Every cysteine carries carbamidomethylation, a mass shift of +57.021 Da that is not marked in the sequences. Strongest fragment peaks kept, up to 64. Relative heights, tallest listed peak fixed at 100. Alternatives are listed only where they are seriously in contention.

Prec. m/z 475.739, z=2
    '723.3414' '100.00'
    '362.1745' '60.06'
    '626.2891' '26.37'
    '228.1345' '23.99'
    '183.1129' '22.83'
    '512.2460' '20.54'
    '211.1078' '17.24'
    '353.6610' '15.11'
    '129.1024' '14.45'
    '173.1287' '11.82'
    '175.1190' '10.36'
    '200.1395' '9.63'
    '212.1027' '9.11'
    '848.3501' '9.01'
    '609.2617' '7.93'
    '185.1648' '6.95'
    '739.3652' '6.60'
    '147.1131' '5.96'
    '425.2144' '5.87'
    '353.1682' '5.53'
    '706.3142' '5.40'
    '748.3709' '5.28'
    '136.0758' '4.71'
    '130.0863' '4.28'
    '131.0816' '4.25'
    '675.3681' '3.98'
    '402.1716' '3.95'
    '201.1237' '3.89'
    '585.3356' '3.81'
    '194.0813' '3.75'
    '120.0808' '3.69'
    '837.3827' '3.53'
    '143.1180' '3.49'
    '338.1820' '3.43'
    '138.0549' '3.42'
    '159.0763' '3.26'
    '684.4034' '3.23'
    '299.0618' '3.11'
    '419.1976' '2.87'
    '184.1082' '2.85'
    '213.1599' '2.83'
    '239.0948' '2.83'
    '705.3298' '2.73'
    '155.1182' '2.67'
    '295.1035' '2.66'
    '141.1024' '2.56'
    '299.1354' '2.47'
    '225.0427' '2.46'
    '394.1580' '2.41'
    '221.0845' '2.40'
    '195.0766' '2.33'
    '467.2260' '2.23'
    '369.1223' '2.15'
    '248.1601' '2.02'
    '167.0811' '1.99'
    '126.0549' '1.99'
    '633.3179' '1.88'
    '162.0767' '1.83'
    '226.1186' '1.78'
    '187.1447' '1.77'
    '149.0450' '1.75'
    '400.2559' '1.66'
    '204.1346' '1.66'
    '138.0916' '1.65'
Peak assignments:
* 175.1190 = y1
* 338.1820 = y2
* 425.2144 = y3
* 512.2460 = y4
* 626.2891 = y5
* 723.3414 = y6
* 362.1745 = y6 2+
* 837.3827 = y7
* 419.1976 = y7 2+
* 228.1345 = b2
* 609.2617 = y5-NH3
* 705.3298 = y6-H2O
* 706.3142 = y6-NH3
* 353.1682 = y6-H2O 2+
* 353.6610 = y6-NH3 2+
* 211.1078 = b2-NH3
* 200.1395 = a2
* 467.2260 = p-NH3 2+
* 184.1082 = int NP-CO
* 212.1027 = int NP
* 299.1354 = int PNS
* 136.0758 = immonium Y
Candidates:
- LNPNSSYR, confident
PTMs: none
Theoretical neutral mass: 949.4617 Da
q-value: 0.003
Order not shown by the fragments: none

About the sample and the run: The peptides come from proteins digested with trypsin. Run on Orbitrap Fusion, fragmented with HCD.